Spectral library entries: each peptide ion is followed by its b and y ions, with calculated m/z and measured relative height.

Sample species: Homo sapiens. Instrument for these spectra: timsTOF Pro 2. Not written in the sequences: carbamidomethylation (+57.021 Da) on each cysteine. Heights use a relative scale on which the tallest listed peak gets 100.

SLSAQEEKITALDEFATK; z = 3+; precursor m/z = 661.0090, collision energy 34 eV
1365.726 (36) y12; 1236.683 (34) y11; 1158.600 (10) b11; 1108.589 (31) y10; 995.504 (54) y9; 986.515 (43) b9; 894.457 (10) y8; 890.952 (9) y16++;
873.431 (35) b8; 823.420 (29) y7; 710.336 (25) y6; 616.294 (23) b6; 595.309 (67) y5; 554.798 (100) y10++; 487.251 (62) b5; 466.266 (8) y4;
412.213 (9) y7++; 319.198 (8) y3; 288.155 (33) b3; 248.160 (32) y2; 201.123 (35) b2

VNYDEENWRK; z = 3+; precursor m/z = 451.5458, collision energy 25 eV
976.448 (47) y7; 861.421 (39) y6; 732.379 (87) y5; 627.281 (28) y9++; 603.762 (25) b9++; 603.336 (100) y4; 570.259 (37) y8++; 489.293 (60) y3;
488.728 (54) y7++; 431.214 (54) y6++; 366.693 (39) y5++

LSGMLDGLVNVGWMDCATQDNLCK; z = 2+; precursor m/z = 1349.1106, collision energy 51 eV
1598.640 (100) y13; 1099.582 (77) b11; 1000.513 (68) b10; 787.402 (41) b8; 617.296 (38) b6; 534.270 (15) y4